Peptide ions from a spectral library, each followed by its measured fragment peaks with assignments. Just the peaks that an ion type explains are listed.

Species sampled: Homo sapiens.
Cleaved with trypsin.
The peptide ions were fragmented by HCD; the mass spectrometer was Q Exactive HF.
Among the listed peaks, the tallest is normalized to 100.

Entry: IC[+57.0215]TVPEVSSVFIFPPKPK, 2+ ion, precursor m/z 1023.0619
129.102, 3 <y1-H2O>
133.043, 3 <imm C(cam)>
173.128, 3 <internal TV-CO>
183.112, 5 <internal TV-H2O>
199.107, 3 <internal PE-CO>
201.123, 3 <internal TV>
226.154, 7 <y2-H2O>
227.102, 13 <internal PE>
244.074, 7 <internal C[+57.0215]T-H2O>
244.165, 11 <y2>
246.127, 8 <a2>
262.085, 4 <internal C[+57.0215]T>
274.121, 66 <b2>
323.207, 21 <internal PPK>
326.171, 14 <internal VPE>
343.143, 13 <internal C[+57.0215]TV-H2O>
357.158, 100 <b3-H2O>
361.154, 8 <internal C[+57.0215]TV>
375.169, 75 <b3>
413.203, 6 <internal PEVS>
446.242, 11 <a4>
456.227, 45 <b4-H2O>
469.311, 4 <y4>
474.237, 10 <b4>
500.235, 2 <internal PEVSS>
566.365, 80 <y5>
599.304, 3 <internal PEVSSV>
713.434, 19 <y6>
786.445, 18 <y14++>
826.513, 4 <y7>
973.588, 11 <y8>
1072.649, 3 <y9>
1159.688, 5 <y10>
1246.717, 15 <y11>
1345.789, 6 <y12>
1474.826, 3 <y13>
1571.883, 86 <y14>
P(correct): 99%

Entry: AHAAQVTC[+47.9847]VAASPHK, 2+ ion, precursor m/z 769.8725
110.072, 12 <imm H>
129.102, 8 <y1-H2O>
147.112, 7 <y1>
181.108, 10 <a2>
209.103, 69 <b2>
235.119, 23 <internal PH>
262.128, 5 <b3-H2O>
266.161, 20 <y2-H2O>
280.140, 46 <b3>
284.171, 56 <y2>
322.151, 9 <internal SPH>
351.177, 22 <b4>
363.214, 12 <y3-H2O>
381.224, 79 <y3>
450.246, 14 <y4-H2O>
468.256, 100 <y4>
479.235, 25 <b5>
521.283, 8 <y5-H2O>
539.294, 42 <y5>
550.313, 5 <a6>
578.305, 27 <b6>
592.321, 10 <y6-H2O>
610.331, 100 <y6>
661.343, 8 <b7-H2O>
679.350, 14 <b7>
709.399, 18 <y7>
860.399, 7 <y8>
901.420, 6 <a9>
929.413, 14 <b9>
961.438, 6 <y9>
1000.455, 7 <b10>
P(correct): 90%

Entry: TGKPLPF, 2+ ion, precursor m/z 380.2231
120.081, 80 <imm F>
159.077, 8 <b2>
166.085, 11 <y1>
263.138, 100 <y2>
269.161, 9 <b3-H2O>
287.172, 10 <b3>
297.684, 11 <b6++>
339.239, 10 <internal KPL>
384.223, 15 <b4>
396.262, 11 <internal GKPL>
479.298, 10 <b5-H2O>
497.307, 70 <b5>
658.392, 10 <y6>
P(correct): 98%